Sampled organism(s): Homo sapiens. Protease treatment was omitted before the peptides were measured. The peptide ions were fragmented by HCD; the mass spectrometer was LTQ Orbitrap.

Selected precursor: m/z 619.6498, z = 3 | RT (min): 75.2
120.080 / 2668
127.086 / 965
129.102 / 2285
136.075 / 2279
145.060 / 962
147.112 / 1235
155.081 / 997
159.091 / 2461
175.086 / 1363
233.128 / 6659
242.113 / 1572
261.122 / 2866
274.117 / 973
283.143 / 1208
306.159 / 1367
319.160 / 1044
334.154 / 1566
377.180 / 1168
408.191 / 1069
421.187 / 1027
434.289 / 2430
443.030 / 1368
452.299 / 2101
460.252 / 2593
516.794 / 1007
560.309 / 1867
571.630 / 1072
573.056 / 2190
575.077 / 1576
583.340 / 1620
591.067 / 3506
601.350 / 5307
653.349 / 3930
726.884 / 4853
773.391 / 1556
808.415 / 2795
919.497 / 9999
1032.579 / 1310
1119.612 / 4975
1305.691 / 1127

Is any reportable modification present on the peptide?
No modification to report.

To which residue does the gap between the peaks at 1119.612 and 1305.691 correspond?
Difference 186.079, in line with tryptophan (W) (residue mass 186.079).

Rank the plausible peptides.
SGPYFWSLPSRFLGDK, 99%

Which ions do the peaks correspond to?
147.11 = y1+, 319.16 = y3+, 919.50 = y8+, 460.25 = y8++, 1032.58 = y9+, 516.79 = y9++, 1119.61 = y10+, 560.31 = y10++, 1305.69 = y11+, 653.35 = y11++, 726.88 = y12++, 808.42 = y13++, 571.63 = y14+++, 145.06 = b2+, 242.11 = b3+, 129.10 = y1-H2O+, 127.09 = int. GP-CO, 155.08 = int. GP, 233.13 = int. PY-CO, 261.12 = int. PY, 274.12 = int. WS, 306.16 = int. FW-CO, 334.15 = int. FW, 408.19 = int. PYF, 421.19 = int. FWS, 120.08 = F immonium, 136.08 = Y immonium, 159.09 = W immonium